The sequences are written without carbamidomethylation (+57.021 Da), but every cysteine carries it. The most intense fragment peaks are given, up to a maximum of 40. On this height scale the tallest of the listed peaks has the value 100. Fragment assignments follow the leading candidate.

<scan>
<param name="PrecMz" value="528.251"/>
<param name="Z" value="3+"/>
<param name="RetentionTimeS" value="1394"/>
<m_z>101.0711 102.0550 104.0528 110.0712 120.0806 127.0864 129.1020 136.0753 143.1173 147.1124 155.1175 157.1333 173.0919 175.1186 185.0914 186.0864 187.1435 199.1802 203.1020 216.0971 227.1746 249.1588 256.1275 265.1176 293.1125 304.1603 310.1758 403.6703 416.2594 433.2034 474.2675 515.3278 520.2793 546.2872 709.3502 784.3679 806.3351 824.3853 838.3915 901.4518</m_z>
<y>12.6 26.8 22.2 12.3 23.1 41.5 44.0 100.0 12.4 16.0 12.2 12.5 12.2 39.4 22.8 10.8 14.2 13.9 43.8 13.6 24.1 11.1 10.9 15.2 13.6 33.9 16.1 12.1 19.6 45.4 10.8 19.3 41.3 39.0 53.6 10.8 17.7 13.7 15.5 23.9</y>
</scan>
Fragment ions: 101.0711 Q immonium, 102.0550 E immonium, 104.0528 M immonium, 136.0753 Y immonium, 175.1186 y1, 304.1603 y2, 433.2034 y3, 546.2872 y4, 709.3502 y5, 838.3915 y6
First choice: LKEDQMEYIEER
Certainty: 50%
Other contenders: LKEDQMEYLEER (confidence 50%)
Measured neutral mass: 1581.731 Da

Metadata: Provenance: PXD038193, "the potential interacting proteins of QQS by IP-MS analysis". The sample was sourced from Arabidopsis thaliana. Experimental condition: material: anthers; time: flower stage 12-15; genotype: QQS overexpression (35S:QQS-GFP); extract: anti-GFP immunoprecipitation. Protein cleavage by trypsin. Instrument = LTQ; fragmentation = HCD.